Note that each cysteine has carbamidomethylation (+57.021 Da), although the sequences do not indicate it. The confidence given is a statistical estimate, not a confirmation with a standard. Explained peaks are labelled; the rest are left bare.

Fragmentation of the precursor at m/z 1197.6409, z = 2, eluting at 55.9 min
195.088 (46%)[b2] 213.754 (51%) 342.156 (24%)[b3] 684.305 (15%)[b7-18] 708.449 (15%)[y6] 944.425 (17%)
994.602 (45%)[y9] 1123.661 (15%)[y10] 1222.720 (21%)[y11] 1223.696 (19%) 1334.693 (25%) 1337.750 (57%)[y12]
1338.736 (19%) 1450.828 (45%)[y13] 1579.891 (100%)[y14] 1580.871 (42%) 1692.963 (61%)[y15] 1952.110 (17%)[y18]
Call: GHFTSTAIELDVEGTKHIVLAR (0.99)
Molecular formula: C106H172N30O33 | Monoisotopic mass: 2393.2703 Da | Error: -1.3 ppm | Backbone bonds with an ion: 11 of 21 | Precursor neutral mass: 2393.267 Da | Stretches of unproven order: G1-H2, S5-A7, G14-K16, H17-R22

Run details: The sample was obtained from Hyphomicrobium sp. MC8b. Experimental condition: strain: MC8b; material: cells; medium: mineral minimal medium; time: exponential phase; genome: PRJEB40967. Cleavage enzyme: trypsin. The peptides were measured on Q Exactive HF.